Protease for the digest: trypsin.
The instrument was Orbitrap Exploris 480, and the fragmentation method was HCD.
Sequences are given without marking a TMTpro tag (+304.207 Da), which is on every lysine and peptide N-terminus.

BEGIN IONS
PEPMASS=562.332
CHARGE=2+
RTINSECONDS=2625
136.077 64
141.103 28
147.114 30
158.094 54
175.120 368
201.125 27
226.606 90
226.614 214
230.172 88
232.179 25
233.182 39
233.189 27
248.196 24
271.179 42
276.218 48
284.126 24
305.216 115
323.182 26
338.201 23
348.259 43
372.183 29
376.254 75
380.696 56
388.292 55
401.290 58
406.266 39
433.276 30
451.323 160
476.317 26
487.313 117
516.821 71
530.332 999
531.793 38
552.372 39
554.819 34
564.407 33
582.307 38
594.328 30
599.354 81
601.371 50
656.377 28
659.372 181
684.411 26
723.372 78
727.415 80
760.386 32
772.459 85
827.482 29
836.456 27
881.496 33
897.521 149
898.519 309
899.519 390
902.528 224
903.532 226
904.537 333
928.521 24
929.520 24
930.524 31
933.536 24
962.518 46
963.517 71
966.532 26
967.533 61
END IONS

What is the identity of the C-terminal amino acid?
Arginine (R).

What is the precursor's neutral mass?
1122.649 Da = 2 × (m/z − 1.00728).

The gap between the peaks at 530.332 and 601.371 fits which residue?
The gap comes to 71.039. The residue that fits is alanine (A), residue mass 71.037.

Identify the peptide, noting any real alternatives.
AM(ox)AEILR
Probability correct: 99%
Also possible: none in contention

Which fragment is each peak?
{"175.12": "y1", "401.29": "y3", "530.33": "y4", "601.37": "y5", "376.25": "b1", "594.33": "b3", "723.37": "b4", "836.46": "b5", "158.09": "y1-NH3", "271.18": "y2-NH3", "684.41": "y6-CH4SO", "659.37": "b4-CH4SO", "772.46": "b5-CH4SO", "348.26": "a1", "305.22": "intact tag"}